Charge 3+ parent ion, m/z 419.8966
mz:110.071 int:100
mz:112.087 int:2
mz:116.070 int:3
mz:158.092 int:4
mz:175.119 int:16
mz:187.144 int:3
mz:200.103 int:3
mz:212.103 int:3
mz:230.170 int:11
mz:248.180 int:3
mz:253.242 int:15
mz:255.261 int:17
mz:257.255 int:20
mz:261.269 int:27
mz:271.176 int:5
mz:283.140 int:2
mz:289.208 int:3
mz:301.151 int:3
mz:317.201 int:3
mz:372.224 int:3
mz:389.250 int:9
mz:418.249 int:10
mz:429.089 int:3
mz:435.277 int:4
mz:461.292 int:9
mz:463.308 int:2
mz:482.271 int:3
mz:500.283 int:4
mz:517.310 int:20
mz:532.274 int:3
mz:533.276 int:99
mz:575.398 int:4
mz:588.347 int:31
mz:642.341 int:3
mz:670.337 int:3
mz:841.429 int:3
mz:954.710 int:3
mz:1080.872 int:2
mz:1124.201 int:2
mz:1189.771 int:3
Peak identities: y1 at 175.119 | y3 at 389.250 | y4 at 517.310 | y5 at 588.347 | b1 at 317.201 | b2 at 418.249 | b3 at 533.276 | b4 at 670.337 | y1-NH3 at 158.092 | y2-NH3 at 271.176 | y3-NH3 at 372.224 | y4-NH3 at 500.283 | a1 at 289.208 | a4 at 642.341 | internal AQ at 200.103 | internal AQT-H2O at 283.140 | internal AQT at 301.151 | immonium H at 110.071 | immonium R-NH3 at 112.087 | whole tag at 230.170
ID: [TMT6plex]-STDHAQTLR
Est. probability: 0.99
Close rivals: none found
Theoretical neutral mass: 1256.6676 Da
Precursor mass error: +0.3 ppm
Intensity explained: 72%
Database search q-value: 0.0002
Species: Mytilus galloprovincialis
Measured neutral mass: 1256.668 Da
Stretches of unproven order: T7-L8

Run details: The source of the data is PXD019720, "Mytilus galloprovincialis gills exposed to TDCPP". Taxon: Mytilus galloprovincialis. Enzyme: trypsin. Run on LTQ Orbitrap Elite.